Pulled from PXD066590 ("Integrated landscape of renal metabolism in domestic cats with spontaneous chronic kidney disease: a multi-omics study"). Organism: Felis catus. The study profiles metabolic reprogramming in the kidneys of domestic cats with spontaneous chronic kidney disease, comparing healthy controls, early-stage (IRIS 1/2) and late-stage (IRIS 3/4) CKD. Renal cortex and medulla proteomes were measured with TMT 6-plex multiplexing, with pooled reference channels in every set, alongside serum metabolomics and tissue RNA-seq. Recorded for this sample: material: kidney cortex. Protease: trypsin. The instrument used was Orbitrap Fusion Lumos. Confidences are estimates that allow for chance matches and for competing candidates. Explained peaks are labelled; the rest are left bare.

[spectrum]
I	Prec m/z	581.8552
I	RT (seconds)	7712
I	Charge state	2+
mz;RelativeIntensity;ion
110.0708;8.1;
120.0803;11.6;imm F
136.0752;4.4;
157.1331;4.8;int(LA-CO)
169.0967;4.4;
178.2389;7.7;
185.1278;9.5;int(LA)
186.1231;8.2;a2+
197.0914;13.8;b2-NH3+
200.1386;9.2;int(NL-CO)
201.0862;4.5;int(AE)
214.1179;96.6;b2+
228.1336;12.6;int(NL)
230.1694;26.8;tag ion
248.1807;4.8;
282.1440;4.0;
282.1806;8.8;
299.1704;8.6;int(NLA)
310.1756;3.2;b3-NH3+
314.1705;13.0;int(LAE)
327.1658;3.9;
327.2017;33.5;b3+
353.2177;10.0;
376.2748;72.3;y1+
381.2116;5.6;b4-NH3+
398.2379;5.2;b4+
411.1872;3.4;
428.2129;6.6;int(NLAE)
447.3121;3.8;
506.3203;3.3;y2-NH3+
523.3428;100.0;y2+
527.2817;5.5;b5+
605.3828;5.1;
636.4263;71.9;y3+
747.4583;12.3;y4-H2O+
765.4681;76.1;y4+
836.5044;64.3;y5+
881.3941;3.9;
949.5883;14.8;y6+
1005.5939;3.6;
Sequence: VNLAELFK[TMT6plex] (0.99)
Monoisotopic mass: 1161.6960 Da
Bond coverage: 6 of 7
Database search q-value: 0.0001
Protein's organism: Felis catus
Residues whose order the peaks leave open: V1-N2